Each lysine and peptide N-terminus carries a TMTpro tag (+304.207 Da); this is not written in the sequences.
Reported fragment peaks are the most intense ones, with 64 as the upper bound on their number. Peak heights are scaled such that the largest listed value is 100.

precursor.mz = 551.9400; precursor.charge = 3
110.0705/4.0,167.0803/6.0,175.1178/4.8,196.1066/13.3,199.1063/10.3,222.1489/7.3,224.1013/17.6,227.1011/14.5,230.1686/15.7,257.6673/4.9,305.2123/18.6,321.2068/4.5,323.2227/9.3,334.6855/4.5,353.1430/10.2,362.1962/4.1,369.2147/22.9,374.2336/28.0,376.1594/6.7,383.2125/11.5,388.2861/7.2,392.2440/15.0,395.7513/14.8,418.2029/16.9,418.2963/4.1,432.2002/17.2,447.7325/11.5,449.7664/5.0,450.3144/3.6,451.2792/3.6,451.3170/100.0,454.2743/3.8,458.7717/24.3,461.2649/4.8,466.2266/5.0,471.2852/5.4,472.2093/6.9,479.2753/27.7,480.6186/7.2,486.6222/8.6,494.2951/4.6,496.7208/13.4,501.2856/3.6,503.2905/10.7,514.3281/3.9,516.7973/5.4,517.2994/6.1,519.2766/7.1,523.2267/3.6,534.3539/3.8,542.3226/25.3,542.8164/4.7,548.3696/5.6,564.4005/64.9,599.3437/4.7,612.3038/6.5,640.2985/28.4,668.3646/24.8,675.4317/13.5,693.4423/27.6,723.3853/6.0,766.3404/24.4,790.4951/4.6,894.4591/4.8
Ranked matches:
1. S(+79.97)PAGS(+79.97)PELK (confident)
Modified residues: phosphorylation on S1 and phosphorylation on S5
Elemental formula: C54[13C]14H116N12[15N]4O26P2
Bond coverage: 6 of 8
Residues whose order the peaks leave open: P2-A3, G4-S5
Assigned peaks: 199.1063 internal-PE-CO; 227.1011 internal-PE; 305.2123 cleaved tag; 395.7513 y4^2; 451.3170 y1; 458.7717 y6-H3PO4^2; 471.2852 b2-H3PO4; 472.2093 b1; 494.2951 y7-H3PO4^2; 519.2766 precursor-H3PO4^3; 542.3226 b3-H3PO4; 542.8164 y8-H3PO4^2; 564.4005 y2; 599.3437 b4-H3PO4; 612.3038 a3; 640.2985 b3; 675.4317 y3-H2O; 693.4423 y3; 766.3404 b5-H3PO4; 790.4951 y4

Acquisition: Conditions of this sample: fraction: 5. Protein cleavage by trypsin. Fragmentation used: HCD.